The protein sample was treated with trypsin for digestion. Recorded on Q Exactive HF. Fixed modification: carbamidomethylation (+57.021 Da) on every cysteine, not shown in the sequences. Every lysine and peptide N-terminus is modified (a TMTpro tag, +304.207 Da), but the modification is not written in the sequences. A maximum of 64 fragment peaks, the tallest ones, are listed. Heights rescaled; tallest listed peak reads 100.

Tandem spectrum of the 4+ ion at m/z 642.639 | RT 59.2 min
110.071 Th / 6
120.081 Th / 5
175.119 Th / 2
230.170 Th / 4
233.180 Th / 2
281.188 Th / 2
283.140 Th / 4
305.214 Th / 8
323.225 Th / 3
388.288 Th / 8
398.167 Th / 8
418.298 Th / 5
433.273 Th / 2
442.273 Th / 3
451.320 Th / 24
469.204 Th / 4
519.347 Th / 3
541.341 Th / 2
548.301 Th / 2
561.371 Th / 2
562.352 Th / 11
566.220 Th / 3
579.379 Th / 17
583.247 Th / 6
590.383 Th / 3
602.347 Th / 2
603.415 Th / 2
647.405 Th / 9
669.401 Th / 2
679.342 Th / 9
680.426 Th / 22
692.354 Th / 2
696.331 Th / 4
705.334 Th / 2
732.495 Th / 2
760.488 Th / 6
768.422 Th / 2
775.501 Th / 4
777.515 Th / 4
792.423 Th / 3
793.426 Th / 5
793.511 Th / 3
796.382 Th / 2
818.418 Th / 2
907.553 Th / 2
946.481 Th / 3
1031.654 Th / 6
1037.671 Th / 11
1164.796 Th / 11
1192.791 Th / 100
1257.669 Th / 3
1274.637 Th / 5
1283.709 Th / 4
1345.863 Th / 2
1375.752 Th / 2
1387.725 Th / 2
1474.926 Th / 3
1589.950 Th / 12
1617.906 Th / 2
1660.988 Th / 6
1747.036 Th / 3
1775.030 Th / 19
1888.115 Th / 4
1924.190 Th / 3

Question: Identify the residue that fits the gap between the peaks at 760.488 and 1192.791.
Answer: The match is lysine (K) with a TMTpro tag: gap 432.303, residue mass 432.302.

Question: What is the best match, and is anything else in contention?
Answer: LTAGLKPGQDANLTQK
Confidence: 0.99

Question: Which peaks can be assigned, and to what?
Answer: 1192.79 = b6; 451.32 = y1; 680.43 = y3; 1775.03 = b12; 579.38 = y2; 1589.95 = b10; 1164.80 = a6; 562.35 = y2-NH3; 647.41 = b4; 305.21 = tag ion; 398.17 = PGQD internal; 760.49 = b5; 1660.99 = b11; 583.25 = PGQDAN internal; 418.30 = b1; 1888.12 = b13; 283.14 = PGQ internal; 775.50 = y4-H2O; 469.20 = PGQDA internal; 590.38 = b3; 1474.93 = b9; 519.35 = b2; 1747.04 = a12; 793.51 = y4; 1375.75 = y10; 907.55 = y5; 603.42 = GLK internal; 561.37 = y2-H2O; 732.50 = a5

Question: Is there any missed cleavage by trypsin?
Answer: Zero.

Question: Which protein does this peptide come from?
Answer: Trafficking protein particle complex subunit 11 (Trappc11, D3ZHI8), residues 789 to 804.